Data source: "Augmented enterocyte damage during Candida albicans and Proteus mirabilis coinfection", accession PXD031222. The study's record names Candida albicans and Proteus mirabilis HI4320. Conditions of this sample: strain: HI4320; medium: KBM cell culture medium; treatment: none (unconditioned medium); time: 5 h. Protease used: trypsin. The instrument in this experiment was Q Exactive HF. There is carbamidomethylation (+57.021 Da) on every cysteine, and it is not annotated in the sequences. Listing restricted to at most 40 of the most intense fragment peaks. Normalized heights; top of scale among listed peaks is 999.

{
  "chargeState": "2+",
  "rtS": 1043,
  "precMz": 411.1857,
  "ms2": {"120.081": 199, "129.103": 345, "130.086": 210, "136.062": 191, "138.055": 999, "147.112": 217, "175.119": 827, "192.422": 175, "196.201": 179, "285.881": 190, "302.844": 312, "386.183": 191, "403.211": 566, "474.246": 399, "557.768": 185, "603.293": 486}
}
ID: AM[Oxidation]EAPMR, 0.99
PTMs: oxidation on M2 | Calculated monoisotopic mass: 820.3571 Da | Intensity explained: 44% | Bonds covered: 4 of 6 | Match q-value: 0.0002 | Taxon: Proteus mirabilis | Residues whose order the peaks leave open: A1-M2, P5-M6
Fragment assignments: y1 +R = 175.119; y3 +PM = 403.211; y4 +A = 474.246; y5 +E = 603.293; y3-NH3 = 386.183